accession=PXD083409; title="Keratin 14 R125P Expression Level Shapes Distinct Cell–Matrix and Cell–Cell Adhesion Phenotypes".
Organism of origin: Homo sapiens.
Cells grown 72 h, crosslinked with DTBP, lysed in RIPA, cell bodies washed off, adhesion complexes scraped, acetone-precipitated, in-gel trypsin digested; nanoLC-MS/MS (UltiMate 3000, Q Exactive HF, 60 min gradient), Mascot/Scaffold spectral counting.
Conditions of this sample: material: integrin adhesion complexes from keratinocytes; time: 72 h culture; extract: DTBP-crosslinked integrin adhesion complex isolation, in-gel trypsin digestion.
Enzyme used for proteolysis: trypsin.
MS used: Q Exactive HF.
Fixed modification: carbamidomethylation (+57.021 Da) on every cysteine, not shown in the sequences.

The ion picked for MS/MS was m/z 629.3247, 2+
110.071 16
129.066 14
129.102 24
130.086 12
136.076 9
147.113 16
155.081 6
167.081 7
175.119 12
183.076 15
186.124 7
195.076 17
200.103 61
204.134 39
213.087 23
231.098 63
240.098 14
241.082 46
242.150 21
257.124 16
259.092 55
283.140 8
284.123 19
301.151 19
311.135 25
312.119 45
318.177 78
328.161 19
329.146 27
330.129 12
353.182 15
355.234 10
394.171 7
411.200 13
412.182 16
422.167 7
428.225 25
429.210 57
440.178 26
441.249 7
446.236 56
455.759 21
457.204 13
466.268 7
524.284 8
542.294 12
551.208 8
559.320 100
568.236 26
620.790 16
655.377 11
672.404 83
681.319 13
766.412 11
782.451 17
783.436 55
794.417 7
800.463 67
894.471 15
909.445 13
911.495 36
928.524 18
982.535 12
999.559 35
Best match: EEAQQLLQNGK
Match confidence: very strong
Modifications: none | Formula: C52H88N16O20 | Monoisotopic mass: 1256.6361 Da | Explained intensity: 78% | Bond coverage: 9 of 10 | Protein match: Laminin subunit gamma-2 (LAMC2, Q13753) | Position in protein: 904-914 | Protein's organism: Homo sapiens | Observed mass: 1256.635 Da | Residues whose order the peaks leave open: none
Peak annotations: 129.102 = y1-H2O; 130.086 = y1-NH3; 147.113 = y1; 186.124 = y2-H2O; 200.103 = int(AQ); 204.134 = y2; 231.098 = a2; 241.082 = b2-H2O; 242.150 = int(QL); 257.124 = int(QQ); 259.092 = b2; 301.151 = y3-NH3; 311.135 = int(EAQ-H2O); 312.119 = b3-H2O; 318.177 = y3; 328.161 = int(AQQ); 329.146 = int(EAQ); 330.129 = b3; 355.234 = int(QLL); 428.225 = y4-H2O; 429.210 = y4-NH3; 440.178 = b4-H2O; 441.249 = int(AQQL); 446.236 = y4; 457.204 = int(EAQQ); 542.294 = y5-NH3; 559.320 = y5; 568.236 = b5-H2O; 655.377 = y6-NH3; 672.404 = y6; 681.319 = b6-H2O; 783.436 = y7-NH3; 800.463 = y7; 911.495 = y8-NH3; 928.524 = y8; 982.535 = y9-NH3; 999.559 = y9